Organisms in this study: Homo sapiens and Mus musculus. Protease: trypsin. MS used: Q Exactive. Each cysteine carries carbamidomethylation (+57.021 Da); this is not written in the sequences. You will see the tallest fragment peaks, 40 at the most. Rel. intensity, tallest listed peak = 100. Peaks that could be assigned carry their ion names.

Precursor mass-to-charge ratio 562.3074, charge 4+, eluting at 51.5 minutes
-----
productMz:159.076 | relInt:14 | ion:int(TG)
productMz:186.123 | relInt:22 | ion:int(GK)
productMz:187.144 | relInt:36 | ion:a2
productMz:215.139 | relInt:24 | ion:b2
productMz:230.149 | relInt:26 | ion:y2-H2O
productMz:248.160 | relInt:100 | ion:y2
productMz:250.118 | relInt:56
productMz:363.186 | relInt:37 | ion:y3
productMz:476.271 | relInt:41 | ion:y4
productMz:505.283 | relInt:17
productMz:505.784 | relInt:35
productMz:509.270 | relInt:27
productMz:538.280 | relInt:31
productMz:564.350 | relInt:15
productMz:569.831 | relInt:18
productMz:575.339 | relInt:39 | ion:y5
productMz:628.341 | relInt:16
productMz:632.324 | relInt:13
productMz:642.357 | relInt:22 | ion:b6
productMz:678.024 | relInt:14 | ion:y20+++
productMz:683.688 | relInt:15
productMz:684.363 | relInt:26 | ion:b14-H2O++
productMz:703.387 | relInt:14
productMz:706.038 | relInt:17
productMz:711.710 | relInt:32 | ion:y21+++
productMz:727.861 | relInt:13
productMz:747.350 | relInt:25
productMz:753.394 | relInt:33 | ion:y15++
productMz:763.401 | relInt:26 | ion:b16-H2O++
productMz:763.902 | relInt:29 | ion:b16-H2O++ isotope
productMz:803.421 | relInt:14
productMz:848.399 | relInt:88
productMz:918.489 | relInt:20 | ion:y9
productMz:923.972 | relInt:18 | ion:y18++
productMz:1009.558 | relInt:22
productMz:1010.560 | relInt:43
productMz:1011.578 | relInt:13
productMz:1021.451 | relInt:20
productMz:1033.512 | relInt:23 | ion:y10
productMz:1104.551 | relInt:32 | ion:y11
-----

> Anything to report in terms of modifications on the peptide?
No, nothing to report.

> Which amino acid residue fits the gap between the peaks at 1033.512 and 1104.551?
The residue mass of alanine (A) is 71.037, which matches the gap of 71.039.

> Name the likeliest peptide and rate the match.
- ITGKNQVTATKADGGTQVIDTK (firm)

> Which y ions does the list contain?
y2, y3, y4, y5, y9, y10, y11, y15, y18, y20 and y21.

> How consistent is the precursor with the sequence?
Error in ppm: +4.0 (calculated m/z 562.3051).

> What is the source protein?
Dihydrolipoyl dehydrogenase, mitochondrial (DLD, P09622, Homo sapiens), residues 156 to 177.